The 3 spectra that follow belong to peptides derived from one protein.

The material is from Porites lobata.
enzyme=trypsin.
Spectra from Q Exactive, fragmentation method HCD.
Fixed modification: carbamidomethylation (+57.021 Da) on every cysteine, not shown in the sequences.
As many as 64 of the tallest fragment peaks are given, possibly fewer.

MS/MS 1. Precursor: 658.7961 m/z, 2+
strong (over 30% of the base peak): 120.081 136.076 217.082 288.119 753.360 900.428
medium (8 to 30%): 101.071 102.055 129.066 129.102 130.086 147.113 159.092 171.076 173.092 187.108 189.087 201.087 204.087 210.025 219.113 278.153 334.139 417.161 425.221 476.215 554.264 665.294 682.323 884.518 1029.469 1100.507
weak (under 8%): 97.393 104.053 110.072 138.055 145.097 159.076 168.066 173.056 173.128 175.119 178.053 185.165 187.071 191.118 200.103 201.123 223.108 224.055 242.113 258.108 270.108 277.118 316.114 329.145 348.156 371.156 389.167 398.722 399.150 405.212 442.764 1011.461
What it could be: {"TDAEFAQEFMK": "99%"}
Fragment annotation: 101.07 = imm(Q); 102.06 = imm(E); 104.05 = imm(M); 120.08 = imm(F); 129.10 = y1-H2O; 130.09 = y1-NH3; 147.11 = y1; 159.08 = internal DA-CO; 173.09 = internal AE-CO; 187.07 = internal DA; 189.09 = a2; 191.12 = internal FA-CO; 200.10 = internal AQ; 201.09 = internal AE; 217.08 = b2; 219.11 = internal FA; 258.11 = internal QE; 270.11 = b3-H2O; 277.12 = internal EF; 278.15 = y2; 288.12 = b3; 316.11 = internal DAE; 329.15 = internal AQE; 348.16 = internal AEF; 389.17 = a4; 399.15 = b4-H2O; 417.16 = b4; 425.22 = y3; 476.22 = internal EFAQ; 554.26 = y4; 665.29 = y5-NH3; 682.32 = y5; 753.36 = y6; 900.43 = y7; 1011.46 = y8-H2O; 1029.47 = y8; 1100.51 = y9

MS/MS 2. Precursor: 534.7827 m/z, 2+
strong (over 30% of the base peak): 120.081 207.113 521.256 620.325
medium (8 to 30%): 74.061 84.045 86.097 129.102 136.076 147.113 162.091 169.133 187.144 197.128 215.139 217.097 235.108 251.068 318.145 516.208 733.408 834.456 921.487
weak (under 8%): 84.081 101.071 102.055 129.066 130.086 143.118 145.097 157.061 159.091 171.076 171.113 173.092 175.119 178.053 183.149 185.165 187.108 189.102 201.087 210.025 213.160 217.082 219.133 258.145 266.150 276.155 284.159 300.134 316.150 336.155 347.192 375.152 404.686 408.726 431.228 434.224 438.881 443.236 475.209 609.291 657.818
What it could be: {"FSTLVSSAEK": "99%"}
Fragment annotation: 74.06 = imm(T); 84.05 = imm(E-H2O); 84.08 = imm(K-NH3); 86.10 = imm(L/I); 102.06 = imm(E); 120.08 = imm(F); 129.10 = y1-H2O; 130.09 = y1-NH3; 147.11 = y1; 173.09 = internal AE-CO; 185.17 = internal LV-CO; 187.11 = internal VS; 187.14 = internal TL-CO; 197.13 = internal TL-H2O; 201.09 = internal AE; 207.11 = a2; 213.16 = internal LV; 215.14 = internal TL; 217.10 = b2-H2O; 235.11 = b2; 258.15 = y2-H2O; 276.16 = y2; 318.15 = b3-H2O; 336.16 = b3; 347.19 = y3; 375.15 = internal SSAE; 408.73 = y8-H2O^2; 431.23 = b4-H2O; 434.22 = y4; 521.26 = y5; 620.33 = y6; 733.41 = y7; 834.46 = y8; 921.49 = y9

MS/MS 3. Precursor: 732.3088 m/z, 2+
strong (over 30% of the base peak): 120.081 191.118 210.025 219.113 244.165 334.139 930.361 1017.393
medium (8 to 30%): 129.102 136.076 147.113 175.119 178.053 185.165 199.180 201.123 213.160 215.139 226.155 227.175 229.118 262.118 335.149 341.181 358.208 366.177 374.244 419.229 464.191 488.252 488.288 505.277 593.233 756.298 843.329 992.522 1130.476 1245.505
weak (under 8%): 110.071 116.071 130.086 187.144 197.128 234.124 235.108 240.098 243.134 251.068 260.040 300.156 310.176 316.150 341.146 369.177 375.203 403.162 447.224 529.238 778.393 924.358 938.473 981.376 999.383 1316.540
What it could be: {"FADLSSSYEECR": "99%"}
Fragment annotation: 120.08 = imm(F); 136.08 = imm(Y); 175.12 = y1; 191.12 = a2; 201.12 = internal LS; 219.11 = b2; 229.12 = internal DL; 300.16 = internal ADL; 316.15 = internal DLS; 334.14 = b3; 335.15 = y2; 419.23 = a4; 447.22 = b4; 464.19 = y3; 593.23 = y4; 756.30 = y5; 843.33 = y6; 930.36 = y7; 999.38 = y8-H2O; 1017.39 = y8; 1130.48 = y9; 1245.51 = y10; 1316.54 = y11

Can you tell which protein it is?
Dipeptidyl peptidase 3 (PLOB_00045633, A0ABN8N120).

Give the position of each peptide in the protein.
TDAEFAQEFMK (186-196), FSTLVSSAEK (355-364), FADLSSSYEECR (509-520).

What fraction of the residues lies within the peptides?
The coverage comes to 33 of 731 residues, or 5%.